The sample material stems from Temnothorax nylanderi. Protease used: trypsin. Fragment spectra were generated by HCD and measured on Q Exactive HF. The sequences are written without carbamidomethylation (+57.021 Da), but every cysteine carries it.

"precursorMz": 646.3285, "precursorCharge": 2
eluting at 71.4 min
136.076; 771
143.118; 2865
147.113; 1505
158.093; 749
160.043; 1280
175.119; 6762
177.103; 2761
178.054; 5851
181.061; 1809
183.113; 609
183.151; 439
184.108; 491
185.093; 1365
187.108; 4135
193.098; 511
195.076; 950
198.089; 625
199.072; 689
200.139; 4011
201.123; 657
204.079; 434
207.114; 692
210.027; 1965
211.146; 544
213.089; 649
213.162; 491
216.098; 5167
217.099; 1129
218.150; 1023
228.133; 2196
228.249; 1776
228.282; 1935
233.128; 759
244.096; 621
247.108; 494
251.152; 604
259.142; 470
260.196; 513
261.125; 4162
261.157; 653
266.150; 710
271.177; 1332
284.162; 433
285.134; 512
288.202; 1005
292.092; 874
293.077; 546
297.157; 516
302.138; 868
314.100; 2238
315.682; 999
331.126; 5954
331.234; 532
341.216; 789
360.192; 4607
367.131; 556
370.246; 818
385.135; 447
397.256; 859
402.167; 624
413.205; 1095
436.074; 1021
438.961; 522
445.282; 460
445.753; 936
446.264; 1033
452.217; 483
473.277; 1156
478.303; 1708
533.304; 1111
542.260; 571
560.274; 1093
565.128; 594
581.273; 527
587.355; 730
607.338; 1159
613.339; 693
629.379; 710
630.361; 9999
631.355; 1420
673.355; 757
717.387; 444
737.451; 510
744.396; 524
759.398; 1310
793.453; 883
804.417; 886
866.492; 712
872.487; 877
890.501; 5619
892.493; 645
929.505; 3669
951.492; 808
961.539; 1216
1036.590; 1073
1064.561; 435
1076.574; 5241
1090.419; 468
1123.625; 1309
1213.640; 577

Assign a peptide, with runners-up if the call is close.
SQDAPSVEFLAK
How sure: confident
Close rivals: n/a

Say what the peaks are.
y1 +K 147.113 | y2 +A 218.150 | y3 +L 331.234 | y4 +F 478.303 | y7 +SVE 793.453 | y8 +P 890.501 | y8++ 445.753 | y9 +A 961.539 | y10 +D 1076.574 | b2 +SQ 216.098 | b3 +D 331.126 | b4 +A 402.167 | y2-H2O 200.139 | y2-NH3 201.123 | y8-H2O 872.487 | b2-H2O 198.089 | b2-NH3 199.072 | b3-NH3 314.100 | b4-NH3 385.135 | int PSV-H2O 266.150 | int PSV 284.162 | int PSVE 413.205 | int PSVEF 560.274 | int PSVEFL 673.355 | b2 13C 217.099
Probable second peptide in the scan: NPNNADVHFGLEPSASIR (3+), giving y1 175.119 | y2 288.202 | y5 533.304 | y6 630.361 | y7 759.398 | y9 929.505 | y11 1213.640